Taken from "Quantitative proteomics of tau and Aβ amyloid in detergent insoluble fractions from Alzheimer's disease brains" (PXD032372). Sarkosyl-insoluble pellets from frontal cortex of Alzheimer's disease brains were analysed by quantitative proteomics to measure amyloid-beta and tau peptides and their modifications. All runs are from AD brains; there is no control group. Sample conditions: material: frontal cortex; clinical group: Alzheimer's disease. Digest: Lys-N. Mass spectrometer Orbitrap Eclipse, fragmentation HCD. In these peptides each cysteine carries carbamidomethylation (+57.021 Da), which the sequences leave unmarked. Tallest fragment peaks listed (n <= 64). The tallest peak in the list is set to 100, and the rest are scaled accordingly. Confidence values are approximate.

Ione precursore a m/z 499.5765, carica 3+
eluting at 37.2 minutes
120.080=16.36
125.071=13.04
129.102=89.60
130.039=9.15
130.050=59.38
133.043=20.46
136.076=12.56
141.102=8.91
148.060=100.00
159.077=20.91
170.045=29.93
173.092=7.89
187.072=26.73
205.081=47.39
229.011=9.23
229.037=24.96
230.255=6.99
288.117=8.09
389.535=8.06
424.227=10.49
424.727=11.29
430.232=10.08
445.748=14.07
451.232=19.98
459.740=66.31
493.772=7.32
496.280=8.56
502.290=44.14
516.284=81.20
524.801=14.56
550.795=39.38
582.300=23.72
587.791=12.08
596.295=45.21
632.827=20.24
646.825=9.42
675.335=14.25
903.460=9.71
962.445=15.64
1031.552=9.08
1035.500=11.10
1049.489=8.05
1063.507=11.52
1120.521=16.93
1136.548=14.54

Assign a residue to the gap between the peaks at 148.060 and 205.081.
With a residue mass of 57.021, glycine (G) matches the gap of 57.021.

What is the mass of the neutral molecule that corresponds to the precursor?
From (m/z − 1.00728) × 3 we get 1495.708 Da.

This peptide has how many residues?
Length: 13 residues.

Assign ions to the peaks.
ion	m/z
F immonium	120.080
y1-H2O	130.050
C(cam) immonium	133.043
y1	148.060
internal TG	159.077
internal TA	173.092
y2-H2O	187.072
y2	205.081
y3-H2O	288.117
b7++	424.227
b7++ 13C	424.727
b4	430.232
b8-NH3++	451.232
b8++	459.740
b9++	516.284
b10-NH3++	587.791
b10++	596.295
b11++	646.825
b12++	675.335
b9	1031.552
y9-H2O	1049.489

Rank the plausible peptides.
1) KTAENFRALCTGE - 99%

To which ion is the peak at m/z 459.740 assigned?
What appears at m/z 459.740 is b8++, namely the first 8 residues (KTAENFRA), charge 2+.

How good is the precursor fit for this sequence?
Error -0.8 ppm vs. calculated m/z 499.5769.

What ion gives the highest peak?
The ion y1 accounts for m/z 148.060: the last residue (E), charge 1+.

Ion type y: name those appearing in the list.
y1 and y2.